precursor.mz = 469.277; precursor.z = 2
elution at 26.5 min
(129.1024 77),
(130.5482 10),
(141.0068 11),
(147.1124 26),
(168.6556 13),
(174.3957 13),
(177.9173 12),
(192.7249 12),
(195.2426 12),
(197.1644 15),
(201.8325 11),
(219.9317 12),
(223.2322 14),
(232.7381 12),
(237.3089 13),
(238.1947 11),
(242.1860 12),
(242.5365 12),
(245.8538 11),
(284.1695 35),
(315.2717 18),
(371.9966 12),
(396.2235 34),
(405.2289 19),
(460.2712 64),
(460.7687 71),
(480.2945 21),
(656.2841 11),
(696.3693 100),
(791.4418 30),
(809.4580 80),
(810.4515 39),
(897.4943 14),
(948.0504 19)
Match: KLSEPVHK
Conf.: 98%
Modifications: none
Molecular formula: C42H72N12O12
Monoisotopic mass: 936.5393 Da
Backbone bonds with an ion: 5 of 7
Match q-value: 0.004
Species: Saccharomyces cerevisiae
Measured neutral mass: 936.539 Da
Assignments: y6 = 696.3693, y7 = 809.4580, y1-18 = 129.1024, precursor-17^2+ = 460.7687, precursor-18^2+ = 460.2712, y2 = 284.1695, b7^2+ = 396.2235, b7 = 791.4418, y1 = 147.1124, y4 = 480.2945, y7^2+ = 405.2289, b2 = 242.1860

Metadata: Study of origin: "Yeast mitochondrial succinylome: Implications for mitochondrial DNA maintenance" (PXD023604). Sample origin: Saccharomyces cerevisiae. The sample: material: mitochondria (mitoplasts); genotype: wild type; extract: anti-succinyllysine enrichment. The digestion used trypsin. Acquired on LTQ Orbitrap Elite with HCD.